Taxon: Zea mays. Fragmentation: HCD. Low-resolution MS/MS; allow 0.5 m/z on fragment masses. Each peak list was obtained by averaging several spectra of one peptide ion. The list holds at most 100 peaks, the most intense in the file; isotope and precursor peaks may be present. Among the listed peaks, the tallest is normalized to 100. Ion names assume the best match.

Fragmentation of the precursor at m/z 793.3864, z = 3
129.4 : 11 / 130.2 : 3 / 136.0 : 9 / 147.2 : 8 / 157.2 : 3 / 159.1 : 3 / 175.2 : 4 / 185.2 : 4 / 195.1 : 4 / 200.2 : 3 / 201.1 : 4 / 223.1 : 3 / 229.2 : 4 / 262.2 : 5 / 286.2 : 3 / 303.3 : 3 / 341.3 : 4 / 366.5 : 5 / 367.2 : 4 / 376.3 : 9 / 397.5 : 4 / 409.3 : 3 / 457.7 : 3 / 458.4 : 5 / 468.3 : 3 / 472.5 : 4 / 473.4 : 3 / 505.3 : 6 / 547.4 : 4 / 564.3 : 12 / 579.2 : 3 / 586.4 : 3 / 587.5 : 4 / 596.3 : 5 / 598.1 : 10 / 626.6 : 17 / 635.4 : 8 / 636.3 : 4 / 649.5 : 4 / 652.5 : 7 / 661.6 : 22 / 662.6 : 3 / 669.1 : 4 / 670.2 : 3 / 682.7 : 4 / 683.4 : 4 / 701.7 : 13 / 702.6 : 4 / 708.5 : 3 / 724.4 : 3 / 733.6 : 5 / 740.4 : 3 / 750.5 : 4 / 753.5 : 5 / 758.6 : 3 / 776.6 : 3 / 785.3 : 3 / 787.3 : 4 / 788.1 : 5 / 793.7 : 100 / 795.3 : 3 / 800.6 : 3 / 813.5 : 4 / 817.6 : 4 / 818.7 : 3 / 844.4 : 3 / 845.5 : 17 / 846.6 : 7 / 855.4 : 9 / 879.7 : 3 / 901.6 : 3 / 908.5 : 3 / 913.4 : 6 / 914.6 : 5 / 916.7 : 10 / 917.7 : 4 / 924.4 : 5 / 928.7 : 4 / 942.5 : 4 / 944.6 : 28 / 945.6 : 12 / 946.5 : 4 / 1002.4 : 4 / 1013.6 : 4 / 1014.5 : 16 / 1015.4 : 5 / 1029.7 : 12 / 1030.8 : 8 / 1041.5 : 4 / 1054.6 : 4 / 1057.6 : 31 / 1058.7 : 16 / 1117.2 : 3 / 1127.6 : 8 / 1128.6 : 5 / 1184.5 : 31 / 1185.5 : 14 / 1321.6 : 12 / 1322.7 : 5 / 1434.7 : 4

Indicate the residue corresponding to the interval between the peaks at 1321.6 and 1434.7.
For a gap of 113.1, the match is leucine or isoleucine (L/I), with residue mass 113.1.

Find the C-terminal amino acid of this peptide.
The residue is lysine (K).

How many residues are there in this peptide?
The peptide has 21 residues.

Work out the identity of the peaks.
y1 +K at 147.2, y2 +D at 262.2, y4 +GG at 376.3, y5 +E at 505.3, y7 +TF at 753.5, y8 +C(cam) at 913.4, y9 +T at 1014.5, y10 +I at 1127.6, y11 +G at 1184.5, y12 +H at 1321.6, y12²⁺ at 661.6, y13 +L at 1434.7, b5 at 635.4, b7 +PL at 845.5, b8 +V at 944.6, b9 +L at 1057.6, b10²⁺ +H at 598.1, b11²⁺ +G at 626.6, b13²⁺ +IT at 733.6, b14²⁺ +C(cam) at 813.5, b17²⁺ +TFE at 1002.4, b2-NH3 at 303.3, b16-H2O²⁺ at 928.7, b4 or y10²⁺ at 564.3, b15-H2O²⁺ or b15-NH3²⁺ at 855.4, b5 isotope at 636.3, b7 isotope at 846.6, b8 isotope at 945.6, y9 isotope at 1015.4, b9 isotope at 1058.7, y10 isotope at 1128.6, y11 isotope at 1185.5, y12 isotope at 1322.7

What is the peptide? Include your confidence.
* YREDAPLVLHGITC(cam)TFEGGDK - very high, 99%

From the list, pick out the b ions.
b5, b7, b8, b9, b10, b11, b13, b14 and b17.